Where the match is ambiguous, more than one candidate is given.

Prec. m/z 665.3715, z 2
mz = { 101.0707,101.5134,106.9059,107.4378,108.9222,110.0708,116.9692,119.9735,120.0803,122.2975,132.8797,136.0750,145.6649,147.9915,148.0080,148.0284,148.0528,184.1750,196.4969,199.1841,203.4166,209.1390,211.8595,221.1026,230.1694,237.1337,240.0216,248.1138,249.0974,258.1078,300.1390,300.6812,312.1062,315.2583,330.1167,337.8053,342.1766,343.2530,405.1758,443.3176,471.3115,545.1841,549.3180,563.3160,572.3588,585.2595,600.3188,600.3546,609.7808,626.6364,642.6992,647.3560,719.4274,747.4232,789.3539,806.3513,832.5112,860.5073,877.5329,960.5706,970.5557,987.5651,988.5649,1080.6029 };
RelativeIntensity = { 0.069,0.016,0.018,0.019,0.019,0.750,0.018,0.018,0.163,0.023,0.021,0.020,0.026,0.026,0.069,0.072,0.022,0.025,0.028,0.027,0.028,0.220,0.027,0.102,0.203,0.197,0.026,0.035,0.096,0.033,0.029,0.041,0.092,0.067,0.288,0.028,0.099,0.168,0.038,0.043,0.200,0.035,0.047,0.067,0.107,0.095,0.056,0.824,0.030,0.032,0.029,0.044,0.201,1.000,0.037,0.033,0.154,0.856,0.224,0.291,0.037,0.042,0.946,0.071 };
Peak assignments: 342.1766 -> y(3), 343.2530 -> b(1), 471.3115 -> b(2), 600.3546 -> b(3), 747.4232 -> b(4), 860.5073 -> b(5), 988.5649 -> b(6), 563.3160 -> b(7)^2, 970.5557 -> b(6)-H2O, 315.2583 -> a(1), 443.3176 -> a(2), 572.3588 -> a(3), 719.4274 -> a(4), 832.5112 -> a(5), 960.5706 -> a(6), 209.1390 -> HV-CO internal, 237.1337 -> HV internal, 258.1078 -> QE internal, 405.1758 -> QEF internal, 101.0707 -> immonium Q, 110.0708 -> immonium H, 120.0803 -> immonium F, 230.1694 -> whole tag
Suggested sequence: [TMT6plex]-LQEFLQHVS
Confidence in the match: very strong, 99%
Modified residues: a TMT 6/10/11-plex tag on the N-terminus | Molecular formula: C58[13C]4H97N14[15N]O17 | Calculated monoisotopic mass: 1328.7291 Da | Intensity explained: 77% | Bonds covered: 7 of 8 | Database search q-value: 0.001 | Observed mass: 1328.728 Da

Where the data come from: Cleavage enzyme: trypsin. MS used: Orbitrap Fusion Lumos.